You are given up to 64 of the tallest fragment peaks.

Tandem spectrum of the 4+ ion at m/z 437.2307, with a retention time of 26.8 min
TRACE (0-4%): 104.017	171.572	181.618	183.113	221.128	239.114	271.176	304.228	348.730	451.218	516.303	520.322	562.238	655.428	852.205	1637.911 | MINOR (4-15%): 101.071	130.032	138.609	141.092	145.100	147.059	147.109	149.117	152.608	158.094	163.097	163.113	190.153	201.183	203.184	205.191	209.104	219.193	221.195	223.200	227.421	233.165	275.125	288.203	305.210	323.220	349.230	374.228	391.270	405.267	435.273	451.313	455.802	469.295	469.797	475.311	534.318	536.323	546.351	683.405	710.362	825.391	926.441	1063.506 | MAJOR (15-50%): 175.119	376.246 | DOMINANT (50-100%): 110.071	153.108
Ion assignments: imm H (110.071); y1-NH3 (158.094); y1 (175.119); y2-NH3 (271.176); y2 (288.203); b1 (376.246); y3 (435.273); b2 (475.311); y4 (536.323); b3 (546.351); b4 (683.405); y5 (710.362); y6 (825.391); y7 (926.441); y8 (1063.506)
Best hit: (itraq8)-AVAHHTDC(pam)TFIR - probable, 90%
PTMs: an iTRAQ 8-plex tag on the N-terminus and propionamide on C8
Monoisotopic mass: 1744.8986 Da
Intensity explained: 38%
Protein's organism: Capra hircus
Residues the ladder does not order: none

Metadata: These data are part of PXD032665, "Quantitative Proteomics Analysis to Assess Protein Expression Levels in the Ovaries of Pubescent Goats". The sample under study is from Capra hircus. Conditions of this sample: strain: Anhui white goat; material: ovary; itraq mix: prepubertal and pubertal ovaries. Cleavage enzyme: trypsin. Data acquired on Q Exactive HF.